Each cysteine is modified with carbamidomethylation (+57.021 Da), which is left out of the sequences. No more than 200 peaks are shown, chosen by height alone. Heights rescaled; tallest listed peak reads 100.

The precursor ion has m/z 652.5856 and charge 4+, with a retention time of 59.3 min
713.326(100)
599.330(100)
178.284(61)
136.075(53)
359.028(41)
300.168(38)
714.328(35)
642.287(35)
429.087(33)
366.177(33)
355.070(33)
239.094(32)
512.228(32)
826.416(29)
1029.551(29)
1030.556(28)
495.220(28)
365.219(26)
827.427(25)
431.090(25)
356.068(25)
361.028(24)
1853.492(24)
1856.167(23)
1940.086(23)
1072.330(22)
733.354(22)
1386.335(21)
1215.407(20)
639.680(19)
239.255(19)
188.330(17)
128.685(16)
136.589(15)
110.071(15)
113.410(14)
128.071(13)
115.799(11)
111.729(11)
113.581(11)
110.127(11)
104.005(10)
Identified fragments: 365.219 = y3, 599.330 = y5, 300.168 = y5 2+, 1029.551 = y9, 366.177 = b3, 495.220 = b4, 642.287 = b5, 713.326 = b6, 826.416 = b7, 733.354 = b12 2+, 512.228 = int(NLM[Oxidation]H), 110.071 = imm(H), 136.075 = imm(Y), 714.328 = b6 iso1, 827.427 = b7 iso1, 1030.556 = y9 iso1
ID: DLHEFALQNLM[Oxidation]HIGPLYPHAFK [0.90]
Elemental formula: C122H179N31O31S | Theoretical neutral mass: 2606.3104 Da | Taxon: Homo sapiens | Order not fixed by the main ion series: D1-H3, Q8-H12, G14-Y17, P18-H19, A20-K22

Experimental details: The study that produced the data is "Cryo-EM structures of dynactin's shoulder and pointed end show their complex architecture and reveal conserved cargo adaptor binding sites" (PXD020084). Origin (species): Homo sapiens. Sample details: run type: fraction series; material: purified dynactin complex from brain; treatment: BS3 crosslinking; dose: 1.5 mM BS3; time: 2 hours crosslinking at 4 °C; extract: strong cation exchange crosslink enrichment; fraction: SCX fractions 20-21. The peptides result from digestion with trypsin. Recorded on Orbitrap Fusion Lumos.